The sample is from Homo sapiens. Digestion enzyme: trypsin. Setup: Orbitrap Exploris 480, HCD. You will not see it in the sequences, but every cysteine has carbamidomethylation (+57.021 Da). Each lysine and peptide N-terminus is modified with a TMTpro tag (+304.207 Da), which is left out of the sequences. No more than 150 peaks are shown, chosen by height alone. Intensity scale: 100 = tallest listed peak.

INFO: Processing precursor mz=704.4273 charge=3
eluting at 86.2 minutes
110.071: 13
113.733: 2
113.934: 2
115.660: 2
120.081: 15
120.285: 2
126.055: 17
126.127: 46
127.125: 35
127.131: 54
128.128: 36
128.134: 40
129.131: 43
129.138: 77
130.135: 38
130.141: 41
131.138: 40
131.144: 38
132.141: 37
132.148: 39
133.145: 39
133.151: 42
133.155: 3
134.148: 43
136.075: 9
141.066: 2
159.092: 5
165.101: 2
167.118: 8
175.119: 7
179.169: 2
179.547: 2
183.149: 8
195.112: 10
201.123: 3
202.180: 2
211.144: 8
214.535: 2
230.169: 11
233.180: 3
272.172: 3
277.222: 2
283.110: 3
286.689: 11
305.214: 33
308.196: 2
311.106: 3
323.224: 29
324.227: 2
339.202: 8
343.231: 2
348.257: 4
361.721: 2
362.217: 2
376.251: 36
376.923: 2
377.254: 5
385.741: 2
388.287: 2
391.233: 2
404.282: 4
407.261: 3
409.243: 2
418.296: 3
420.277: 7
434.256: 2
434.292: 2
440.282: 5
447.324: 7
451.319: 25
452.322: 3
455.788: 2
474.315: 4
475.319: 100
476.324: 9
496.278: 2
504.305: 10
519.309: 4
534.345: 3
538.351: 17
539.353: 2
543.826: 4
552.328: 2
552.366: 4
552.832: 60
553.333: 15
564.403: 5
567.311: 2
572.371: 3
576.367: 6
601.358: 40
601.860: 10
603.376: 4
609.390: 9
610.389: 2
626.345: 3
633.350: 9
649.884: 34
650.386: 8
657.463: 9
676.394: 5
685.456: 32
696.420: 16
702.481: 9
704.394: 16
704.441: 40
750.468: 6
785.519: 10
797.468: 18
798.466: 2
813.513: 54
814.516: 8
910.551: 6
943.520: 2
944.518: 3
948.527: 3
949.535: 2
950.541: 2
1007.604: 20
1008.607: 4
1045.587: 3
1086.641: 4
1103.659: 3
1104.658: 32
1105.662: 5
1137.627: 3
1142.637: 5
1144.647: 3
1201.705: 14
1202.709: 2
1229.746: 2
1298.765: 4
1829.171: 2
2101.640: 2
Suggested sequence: AVPLQPPPPLTSASK
Posterior probability: 99%
Other contenders: none found
PTMs: only the fixed ones | Chemical formula: C85[13C]14H165N19[15N]4O26 | Calculated monoisotopic mass: 2110.2647 Da | Share of listed intensity explained: 75% | Bonds covered: 13 of 14 | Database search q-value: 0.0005 | Residues the ladder does not order: P9-L10
Identified fragments: 126.127 -> reporter, 127.125 -> reporter, 127.131 -> reporter, 128.128 -> reporter, 128.134 -> reporter, 129.131 -> reporter, 129.138 -> reporter, 130.135 -> reporter, 130.141 -> reporter, 131.138 -> reporter, 131.144 -> reporter, 132.141 -> reporter, 132.148 -> reporter, 133.145 -> reporter, 133.151 -> reporter, 133.155 -> reporter, 134.148 -> reporter, 167.118 -> int(PP-CO), 183.149 -> int(PL-CO), 195.112 -> int(PP), 211.144 -> int(PL), 305.214 -> tag ion, 308.196 -> int(PPL), 339.202 -> int(PLQ), 348.257 -> a1, 376.251 -> b1, 377.254 -> b1 isotope, 409.243 -> int(PPLT), 434.292 -> y1-NH3, 447.324 -> a2, 451.319 -> y1, 452.322 -> y1 isotope, 475.319 -> b2, 476.324 -> b2 isotope, 496.278 -> int(PPLTS), 504.305 -> y7 2+, 538.351 -> y2, 539.353 -> y2 isotope, 543.826 -> y8-H2O 2+, 552.832 -> y8 2+, 553.333 -> y8 2+ isotope, 567.311 -> int(PPLTSA), 572.371 -> b3, 601.358 -> y9 2+, 601.860 -> y9 2+ isotope, 609.390 -> y3, 610.389 -> y3 isotope, 649.884 -> y10 2+, 650.386 -> y10 2+ isotope, 657.463 -> a4, 685.456 -> b4, 696.420 -> y4, 785.519 -> a5, 797.468 -> y5, 798.466 -> y5 isotope, 813.513 -> b5, 814.516 -> b5 isotope, 1086.641 -> y8-H2O, 1298.765 -> y10